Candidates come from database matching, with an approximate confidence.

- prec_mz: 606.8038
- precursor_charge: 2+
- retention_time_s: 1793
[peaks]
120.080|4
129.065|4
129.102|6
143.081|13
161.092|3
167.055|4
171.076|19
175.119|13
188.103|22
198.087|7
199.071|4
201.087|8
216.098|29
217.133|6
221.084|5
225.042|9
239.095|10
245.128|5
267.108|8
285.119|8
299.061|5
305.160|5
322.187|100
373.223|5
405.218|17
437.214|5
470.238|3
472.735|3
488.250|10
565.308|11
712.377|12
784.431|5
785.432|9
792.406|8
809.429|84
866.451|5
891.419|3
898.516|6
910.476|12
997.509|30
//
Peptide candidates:
- NTSTPFKDFR (confidence 99%)
PTMs: none
Formula: C54H81N15O17
Precursor error: -0.4 ppm
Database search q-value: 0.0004
Neutral mass: 1211.593 Da
Labelled peaks: 120.080: imm F | 175.119: y_1 | 188.103: a_2 | 198.087: b_2-H2O | 199.071: b_2-NH3 | 216.098: b_2 | 217.133: internal-PF-CO | 245.128: internal-PF | 285.119: b_3-H2O | 305.160: y_2-NH3 | 322.187: y_2 | 373.223: internal-PFK | 405.218: y_6^2 | 437.214: y_3 | 488.250: internal-PFKD | 565.308: y_4 | 712.377: y_5 | 792.406: y_6-NH3 | 809.429: y_6 | 891.419: b_8 | 910.476: y_7 | 997.509: y_8

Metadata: enzyme=trypsin. What were the spectra measured on? Orbitrap Fusion.